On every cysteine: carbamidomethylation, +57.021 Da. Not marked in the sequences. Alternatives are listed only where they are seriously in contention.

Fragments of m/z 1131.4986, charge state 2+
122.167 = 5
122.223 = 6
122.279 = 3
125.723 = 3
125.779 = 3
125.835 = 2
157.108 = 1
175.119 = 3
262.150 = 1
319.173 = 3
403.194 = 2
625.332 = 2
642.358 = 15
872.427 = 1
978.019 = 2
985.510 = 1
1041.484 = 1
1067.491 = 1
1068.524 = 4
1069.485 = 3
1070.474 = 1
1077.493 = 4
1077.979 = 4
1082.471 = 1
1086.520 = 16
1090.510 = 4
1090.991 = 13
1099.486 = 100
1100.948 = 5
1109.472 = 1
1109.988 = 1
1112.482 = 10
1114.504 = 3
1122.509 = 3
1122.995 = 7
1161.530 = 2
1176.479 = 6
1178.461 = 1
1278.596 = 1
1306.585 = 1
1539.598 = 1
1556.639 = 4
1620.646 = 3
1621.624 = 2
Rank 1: RGVITDQNSDGYCQTGTM[Oxidation]SR
Est. probability: 0.90
Molecular formula: C88H144N30O36S2
Mass error: +1.1 ppm
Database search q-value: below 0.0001
Taxon: Homo sapiens
Annotated peaks: 157.108 -> y1-H2O, 175.119 -> y1, 262.150 -> y2, 625.332 -> b6-NH3, 642.358 -> b6, 1069.485 -> b10-NH3, 1086.520 -> b10, 1112.482 -> y10-CH4SO, 1122.995 -> parent-NH3^2, 1176.479 -> y10, 1556.639 -> y14-CH4SO, 1620.646 -> y14

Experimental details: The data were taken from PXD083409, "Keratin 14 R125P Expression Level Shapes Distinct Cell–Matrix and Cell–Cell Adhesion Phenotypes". The sample comes from Homo sapiens. The sample: material: integrin adhesion complexes from keratinocytes; time: 72 h culture; extract: DTBP-crosslinked integrin adhesion complex isolation, in-gel trypsin digestion. Digestion protease: trypsin. These spectra were measured on Q Exactive HF.